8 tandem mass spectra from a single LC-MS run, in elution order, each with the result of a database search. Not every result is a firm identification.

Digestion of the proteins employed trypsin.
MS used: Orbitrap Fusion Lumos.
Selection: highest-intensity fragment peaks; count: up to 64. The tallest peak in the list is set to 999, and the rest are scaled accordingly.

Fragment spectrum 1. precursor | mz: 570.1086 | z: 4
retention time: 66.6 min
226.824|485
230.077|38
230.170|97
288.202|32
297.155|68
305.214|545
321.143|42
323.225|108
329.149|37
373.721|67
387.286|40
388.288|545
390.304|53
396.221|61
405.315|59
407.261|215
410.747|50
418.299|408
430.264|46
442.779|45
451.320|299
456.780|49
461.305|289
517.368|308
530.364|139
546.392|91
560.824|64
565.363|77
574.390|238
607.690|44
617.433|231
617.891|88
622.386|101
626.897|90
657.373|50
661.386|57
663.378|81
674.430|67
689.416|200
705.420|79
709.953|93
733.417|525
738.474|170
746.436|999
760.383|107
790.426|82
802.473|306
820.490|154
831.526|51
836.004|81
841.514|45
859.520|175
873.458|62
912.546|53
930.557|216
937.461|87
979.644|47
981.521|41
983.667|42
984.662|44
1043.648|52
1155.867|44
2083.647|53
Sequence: [+304.2071]-IVGDGIAIK[+304.2071]PT[-18.0106]GNK[+304.2071], probability 90%
Chemical formula: C85[13C]21H180N20[15N]6O27 | Bond coverage: 13 of 13 | Stretches of unproven order: none
Peak assignments:
226.824|485 ?
230.077|38 int. GDG
230.170|97 ?
288.202|32 ?
297.155|68 ?
305.214|545 intact tag
321.143|42 ?
323.225|108 ?
329.149|37 ?
373.721|67 ?
387.286|40 ?
388.288|545 ?
390.304|53 a1+
396.221|61 ?
405.315|59 ?
407.261|215 ?
410.747|50 ?
418.299|408 b1+
430.264|46 ?
442.779|45 ?
451.320|299 y1+
456.780|49 ?
461.305|289 ?
517.368|308 b2+
530.364|139 int. K[+304.2071]P
546.392|91 a3+
560.824|64 ?
565.363|77 y2+
574.390|238 b3+
607.690|44 ?
617.433|231 int. AIK[+304.2071]
617.891|88 y6++
622.386|101 y3+
626.897|90 ?
657.373|50 ?
661.386|57 ?
663.378|81 ?
674.430|67 y7++
689.416|200 b4+
705.420|79 y4+
709.953|93 y8++
733.417|525 ?
738.474|170 b9++
746.436|999 b5+
760.383|107 ?
790.426|82 ?
802.473|306 y5+
820.490|154 ?
831.526|51 a6+
836.004|81 ?
841.514|45 b6-H2O+
859.520|175 b6+
873.458|62 ?
912.546|53 b7-H2O+
930.557|216 b7+
937.461|87 ?
979.644|47 ?
981.521|41 ?
983.667|42 ?
984.662|44 ?
1043.648|52 b8+
1155.867|44 ?
2083.647|53 ?

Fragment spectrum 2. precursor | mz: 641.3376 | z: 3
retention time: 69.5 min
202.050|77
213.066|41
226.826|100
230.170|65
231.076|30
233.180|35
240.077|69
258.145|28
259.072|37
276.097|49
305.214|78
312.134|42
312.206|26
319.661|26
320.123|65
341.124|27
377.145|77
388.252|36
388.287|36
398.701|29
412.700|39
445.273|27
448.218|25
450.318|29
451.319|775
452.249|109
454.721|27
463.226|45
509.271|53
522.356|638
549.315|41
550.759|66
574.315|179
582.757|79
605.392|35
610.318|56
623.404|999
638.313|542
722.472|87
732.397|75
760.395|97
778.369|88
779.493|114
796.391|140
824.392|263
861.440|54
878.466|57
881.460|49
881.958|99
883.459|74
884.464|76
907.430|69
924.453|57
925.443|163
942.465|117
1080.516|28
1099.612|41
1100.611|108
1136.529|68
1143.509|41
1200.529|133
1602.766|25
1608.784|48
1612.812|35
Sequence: [+304.2071]-M[+15.9949]GEWTW[+31.9898]GVTAK[+304.2071], probability 90%
Chemical formula: C74[13C]14H134N16[15N]4O25S | Bond coverage: 10 of 10 | Protein match: Major outer membrane protein (Bd0427, Q6MQN4) | Protein's organism: Bdellovibrio bacteriovorus | Stretches of unproven order: none
Peak assignments:
202.050|77 ?
213.066|41 ?
226.826|100 ?
230.170|65 ?
231.076|30 ?
233.180|35 ?
240.077|69 ?
258.145|28 int. GVT
259.072|37 ?
276.097|49 int. W[+31.9898]G
305.214|78 intact tag
312.134|42 ?
312.206|26 y3++
319.661|26 ?
320.123|65 int. TW[+31.9898]
341.124|27 ?
377.145|77 int. TW[+31.9898]G
388.252|36 ?
388.287|36 ?
398.701|29 ?
412.700|39 ?
445.273|27 b2-CH4SO+
448.218|25 ?
450.318|29 ?
451.319|775 y1+
452.249|109 b1+
454.721|27 ?
463.226|45 ?
509.271|53 b2+
522.356|638 y2+
549.315|41 ?
550.759|66 ?
574.315|179 b3-CH4SO+
582.757|79 ?
605.392|35 y3-H2O+
610.318|56 a3+
623.404|999 y3+
638.313|542 b3+
722.472|87 y4+
732.397|75 ?
760.395|97 b4-CH4SO+
778.369|88 ?
779.493|114 y5+
796.391|140 ?
824.392|263 b4+
861.440|54 b5-CH4SO+
878.466|57 ?
881.460|49 ?
881.958|99 ?
883.459|74 ?
884.464|76 ?
907.430|69 b5-H2O+
924.453|57 ?
925.443|163 b5+
942.465|117 ?
1080.516|28 ?
1099.612|41 ?
1100.611|108 ?
1136.529|68 b7-CH4SO+
1143.509|41 b6+
1200.529|133 b7+
1602.766|25 ?
1608.784|48 ?
1612.812|35 ?

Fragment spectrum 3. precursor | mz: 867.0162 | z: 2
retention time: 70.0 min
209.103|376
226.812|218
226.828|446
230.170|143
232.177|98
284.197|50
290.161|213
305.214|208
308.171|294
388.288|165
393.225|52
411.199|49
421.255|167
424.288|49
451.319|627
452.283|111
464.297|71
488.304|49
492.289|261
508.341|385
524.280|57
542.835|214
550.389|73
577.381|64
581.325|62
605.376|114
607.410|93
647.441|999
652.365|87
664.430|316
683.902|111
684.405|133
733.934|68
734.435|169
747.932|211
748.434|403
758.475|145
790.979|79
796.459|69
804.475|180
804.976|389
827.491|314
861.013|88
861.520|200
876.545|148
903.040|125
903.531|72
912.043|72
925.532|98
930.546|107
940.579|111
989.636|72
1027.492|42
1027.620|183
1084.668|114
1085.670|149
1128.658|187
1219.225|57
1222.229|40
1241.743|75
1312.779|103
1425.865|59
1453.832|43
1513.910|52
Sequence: HAVIALTSIYGVGK[+304.2071], probability 99%
Chemical formula: C74[13C]7H134N18[15N]2O21 | Bond coverage: 11 of 13 | Stretches of unproven order: H1-A2, T7-S8
Peak assignments:
209.103|376 b2+
226.812|218 ?
226.828|446 ?
230.170|143 ?
232.177|98 ?
284.197|50 int. AVI
290.161|213 b3-H2O+
305.214|208 intact tag
308.171|294 b3+
388.288|165 ?
393.225|52 ?
411.199|49 ?
421.255|167 b4+
424.288|49 ?
451.319|627 y1+
452.283|111 ?
464.297|71 a5+
488.304|49 ?
492.289|261 b5+
508.341|385 y2+
524.280|57 ?
542.835|214 ?
550.389|73 ?
577.381|64 a6+
581.325|62 ?
605.376|114 b6+
607.410|93 y3+
647.441|999 ?
652.365|87 ?
664.430|316 y4+
683.902|111 ?
684.405|133 ?
733.934|68 ?
734.435|169 ?
747.932|211 ?
748.434|403 ?
758.475|145 ?
790.979|79 ?
796.459|69 ?
804.475|180 ?
804.976|389 ?
827.491|314 y5+
861.013|88 ?
861.520|200 ?
876.545|148 ?
903.040|125 ?
903.531|72 ?
912.043|72 ?
925.532|98 ?
930.546|107 ?
940.579|111 y6+
989.636|72 ?
1027.492|42 ?
1027.620|183 ?
1084.668|114 ?
1085.670|149 ?
1128.658|187 y8+
1219.225|57 ?
1222.229|40 ?
1241.743|75 y9+
1312.779|103 y10+
1425.865|59 y11+
1453.832|43 ?
1513.910|52 ?

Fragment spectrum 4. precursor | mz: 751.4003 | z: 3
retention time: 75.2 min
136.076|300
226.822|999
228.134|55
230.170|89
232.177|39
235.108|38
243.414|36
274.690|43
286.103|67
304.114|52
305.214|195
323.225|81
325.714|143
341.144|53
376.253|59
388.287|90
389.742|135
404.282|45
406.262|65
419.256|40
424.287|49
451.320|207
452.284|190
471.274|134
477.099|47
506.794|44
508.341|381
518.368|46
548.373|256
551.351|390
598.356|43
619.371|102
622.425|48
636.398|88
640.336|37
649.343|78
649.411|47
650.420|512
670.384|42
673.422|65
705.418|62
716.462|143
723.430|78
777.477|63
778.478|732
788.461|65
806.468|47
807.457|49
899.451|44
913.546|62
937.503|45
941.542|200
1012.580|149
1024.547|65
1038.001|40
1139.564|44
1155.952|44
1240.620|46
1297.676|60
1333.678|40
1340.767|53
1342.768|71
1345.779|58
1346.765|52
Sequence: [+304.2071]-FVVQYATDSMT[-18.0106]SQGK[+304.2071], probability 65%; or [+304.2071]-FVVQYATDSMTS[-18.0106]QGK[+304.2071], probability 10%; or [+304.2071]-FVVQYATDS[-18.0106]MTSQGK[+304.2071], probability 10%; or something else, probability 15%
The doubt is over which residue is modified.
Peak assignments, assuming the first:
136.076|300 imm. Y
226.822|999 ?
228.134|55 int. VQ
230.170|89 ?
232.177|39 ?
235.108|38 int. YA
243.414|36 ?
274.690|43 ?
286.103|67 int. TDS-H2O
304.114|52 int. TDS
305.214|195 intact tag
323.225|81 ?
325.714|143 ?
341.144|53 ?
376.253|59 ?
388.287|90 ?
389.742|135 ?
404.282|45 ?
406.262|65 ?
419.256|40 ?
424.287|49 a1+
451.320|207 y1+
452.284|190 b1+
471.274|134 ?
477.099|47 ?
506.794|44 ?
508.341|381 y2+
518.368|46 ?
548.373|256 ?
551.351|390 b2+
598.356|43 ?
619.371|102 y3-NH3+
622.425|48 a3+
636.398|88 y3+
640.336|37 ?
649.343|78 ?
649.411|47 ?
650.420|512 b3+
670.384|42 ?
673.422|65 ?
705.418|62 y4-H2O+
716.462|143 ?
723.430|78 y4+
777.477|63 ?
778.478|732 b4+
788.461|65 y5-H2O+
806.468|47 y5+
807.457|49 ?
899.451|44 ?
913.546|62 a5+
937.503|45 y6+
941.542|200 b5+
1012.580|149 b6+
1024.547|65 y7+
1038.001|40 ?
1139.564|44 y8+
1155.952|44 ?
1240.620|46 y9+
1297.676|60 b9-H2O+
1333.678|40 ?
1340.767|53 ?
1342.768|71 ?
1345.779|58 ?
1346.765|52 ?

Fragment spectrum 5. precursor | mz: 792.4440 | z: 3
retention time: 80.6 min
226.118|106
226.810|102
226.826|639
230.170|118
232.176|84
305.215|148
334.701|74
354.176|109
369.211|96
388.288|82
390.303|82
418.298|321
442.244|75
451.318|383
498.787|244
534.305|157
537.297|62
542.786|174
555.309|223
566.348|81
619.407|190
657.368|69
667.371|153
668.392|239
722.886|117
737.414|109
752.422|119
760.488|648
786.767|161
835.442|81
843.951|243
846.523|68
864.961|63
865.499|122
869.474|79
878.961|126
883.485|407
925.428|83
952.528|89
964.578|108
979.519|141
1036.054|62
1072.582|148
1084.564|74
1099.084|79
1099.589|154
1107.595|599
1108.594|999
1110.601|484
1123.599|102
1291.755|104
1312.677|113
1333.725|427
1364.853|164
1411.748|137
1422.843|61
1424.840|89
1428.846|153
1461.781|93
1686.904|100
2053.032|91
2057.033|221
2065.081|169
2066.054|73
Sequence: no reliable match

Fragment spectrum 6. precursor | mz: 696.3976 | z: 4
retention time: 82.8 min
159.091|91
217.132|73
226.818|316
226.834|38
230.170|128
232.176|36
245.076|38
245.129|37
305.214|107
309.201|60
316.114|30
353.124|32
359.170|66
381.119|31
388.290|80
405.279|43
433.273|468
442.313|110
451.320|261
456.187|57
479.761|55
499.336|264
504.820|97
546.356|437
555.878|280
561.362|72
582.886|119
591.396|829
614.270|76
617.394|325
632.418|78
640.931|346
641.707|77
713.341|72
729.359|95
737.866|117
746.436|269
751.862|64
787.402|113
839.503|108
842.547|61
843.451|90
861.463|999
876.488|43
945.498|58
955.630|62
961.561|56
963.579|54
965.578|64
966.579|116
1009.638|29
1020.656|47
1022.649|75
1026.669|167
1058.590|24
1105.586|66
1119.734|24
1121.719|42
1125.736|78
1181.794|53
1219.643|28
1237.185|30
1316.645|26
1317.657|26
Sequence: [+304.2071]-QLAEDPFNN[-17.0265]WVALNK[+304.2071]K[+304.2071], probability 45%; or [+304.2071]-QLAEDPFN[-17.0265]NWVALNK[+304.2071]K[+304.2071], probability 30%; or something else, probability 25%
The doubt is over which residue is modified.
Peak assignments, assuming the first:
159.091|91 imm. W
217.132|73 int. PF-CO
226.818|316 ?
226.834|38 ?
230.170|128 ?
232.176|36 ?
245.076|38 int. ED
245.129|37 int. PF
305.214|107 intact tag
309.201|60 ?
316.114|30 int. AED
353.124|32 ?
359.170|66 int. PFN
381.119|31 ?
388.290|80 ?
405.279|43 a1+
433.273|468 b1+
442.313|110 y2++
451.320|261 y1+
456.187|57 int. PFNN[-17.0265]
479.761|55 ?
499.336|264 y3++
504.820|97 ?
546.356|437 b2+
555.878|280 y4++
561.362|72 ?
582.886|119 y5-NH3++
591.396|829 y5++
614.270|76 ?
617.394|325 b3+
632.418|78 y6-NH3++
640.931|346 y6++
641.707|77 ?
713.341|72 ?
729.359|95 ?
737.866|117 ?
746.436|269 b4+
751.862|64 ?
787.402|113 ?
839.503|108 y9++
842.547|61 ?
843.451|90 b5-H2O+
861.463|999 b5+
876.488|43 ?
945.498|58 ?
955.630|62 ?
961.561|56 y11++
963.579|54 ?
965.578|64 ?
966.579|116 ?
1009.638|29 ?
1020.656|47 ?
1022.649|75 ?
1026.669|167 ?
1058.590|24 ?
1105.586|66 b7+
1119.734|24 ?
1121.719|42 ?
1125.736|78 ?
1181.794|53 y5+
1219.643|28 ?
1237.185|30 ?
1316.645|26 b9+
1317.657|26 b9+ iso1

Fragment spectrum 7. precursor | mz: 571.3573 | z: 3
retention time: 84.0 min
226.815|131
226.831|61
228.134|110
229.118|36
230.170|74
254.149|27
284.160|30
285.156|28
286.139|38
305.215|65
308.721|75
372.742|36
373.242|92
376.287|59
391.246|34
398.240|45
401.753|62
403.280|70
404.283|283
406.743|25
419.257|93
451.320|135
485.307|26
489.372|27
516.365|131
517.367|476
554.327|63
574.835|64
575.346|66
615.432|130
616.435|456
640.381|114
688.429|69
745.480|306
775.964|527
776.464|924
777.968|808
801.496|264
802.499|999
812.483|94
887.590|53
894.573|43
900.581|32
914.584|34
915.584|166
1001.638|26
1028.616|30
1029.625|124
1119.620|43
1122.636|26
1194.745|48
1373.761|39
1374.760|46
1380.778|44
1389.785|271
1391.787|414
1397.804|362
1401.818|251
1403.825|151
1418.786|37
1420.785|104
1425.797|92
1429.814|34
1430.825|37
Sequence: [+304.2071]-NVGLVLPELK[+304.2071] with a sodium ion in place of a proton (+21.982 Da) (unlocalised), probability 40%; or something else, probability 60%
Peak assignments:
226.815|131 ?
226.831|61 ?
228.134|110 ?
229.118|36 ?
230.170|74 ?
254.149|27 ?
284.160|30 ?
285.156|28 ?
286.139|38 ?
305.215|65 intact tag
308.721|75 ?
372.742|36 ?
373.242|92 ?
376.287|59 ?
391.246|34 ?
398.240|45 ?
401.753|62 ?
403.280|70 ?
404.283|283 ?
406.743|25 y4++
419.257|93 b1+
451.320|135 y1+
485.307|26 ?
489.372|27 ?
516.365|131 ?
517.367|476 ?
554.327|63 ?
574.835|64 ?
575.346|66 b3+
615.432|130 ?
616.435|456 ?
640.381|114 ?
688.429|69 b4+
745.480|306 ?
775.964|527 ?
776.464|924 ?
777.968|808 ?
801.496|264 ?
802.499|999 ?
812.483|94 y4+
887.590|53 ?
894.573|43 ?
900.581|32 b6+
914.584|34 ?
915.584|166 ?
1001.638|26 ?
1028.616|30 ?
1029.625|124 ?
1119.620|43 ?
1122.636|26 ?
1194.745|48 y8+
1373.761|39 ?
1374.760|46 ?
1380.778|44 ?
1389.785|271 ?
1391.787|414 ?
1397.804|362 ?
1401.818|251 ?
1403.825|151 ?
1418.786|37 ?
1420.785|104 ?
1425.797|92 ?
1429.814|34 ?
1430.825|37 ?

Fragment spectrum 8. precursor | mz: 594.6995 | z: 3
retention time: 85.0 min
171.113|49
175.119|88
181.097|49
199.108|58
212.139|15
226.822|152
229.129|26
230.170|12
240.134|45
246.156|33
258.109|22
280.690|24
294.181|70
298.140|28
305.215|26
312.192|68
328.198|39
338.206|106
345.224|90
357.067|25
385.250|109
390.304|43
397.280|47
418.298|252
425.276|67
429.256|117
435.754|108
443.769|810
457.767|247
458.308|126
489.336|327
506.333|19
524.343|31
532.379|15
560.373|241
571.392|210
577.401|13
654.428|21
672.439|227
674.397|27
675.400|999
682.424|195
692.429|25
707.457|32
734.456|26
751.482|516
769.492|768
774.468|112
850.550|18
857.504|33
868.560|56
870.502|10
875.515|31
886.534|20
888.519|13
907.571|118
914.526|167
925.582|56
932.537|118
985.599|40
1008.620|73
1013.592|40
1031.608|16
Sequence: [+304.2071]-LAADVT[-18.0106]GVPTLLVAR, probability 90%
Chemical formula: C75[13C]7H141N19[15N]2O22 | Bond coverage: 14 of 14 | Stretches of unproven order: none
Peak assignments:
171.113|49 int. VA
175.119|88 y1+
181.097|49 int. PT-H2O
199.108|58 int. PT
212.139|15 ?
226.822|152 ?
229.129|26 y2-NH3+
230.170|12 ?
240.134|45 int. VT[-18.0106]G
246.156|33 y2+
258.109|22 int. AAD
280.690|24 ?
294.181|70 int. PTL-H2O
298.140|28 int. DVT[-18.0106]
305.215|26 intact tag
312.192|68 int. PTL
328.198|39 y3-NH3+
338.206|106 ?
345.224|90 y3+
357.067|25 ?
385.250|109 y7++
390.304|43 a1+
397.280|47 int. LLVA
418.298|252 b1+
425.276|67 int. PTLL
429.256|117 ?
435.754|108 ?
443.769|810 ?
457.767|247 ?
458.308|126 y4+
489.336|327 b2+
506.333|19 ?
524.343|31 int. PTLLV
532.379|15 a3+
560.373|241 b3+
571.392|210 y5+
577.401|13 ?
654.428|21 y6-H2O+
672.439|227 y6+
674.397|27 ?
675.400|999 b4+
682.424|195 ?
692.429|25 ?
707.457|32 ?
734.456|26 ?
751.482|516 y7-H2O+
769.492|768 y7+
774.468|112 b5+
850.550|18 y8-H2O+
857.504|33 b6+
868.560|56 y8+
870.502|10 ?
875.515|31 ?
886.534|20 a7+
888.519|13 ?
907.571|118 y9-H2O+
914.526|167 b7+
925.582|56 y9+
932.537|118 ?
985.599|40 a8+
1008.620|73 y10+
1013.592|40 b8+
1031.608|16 ?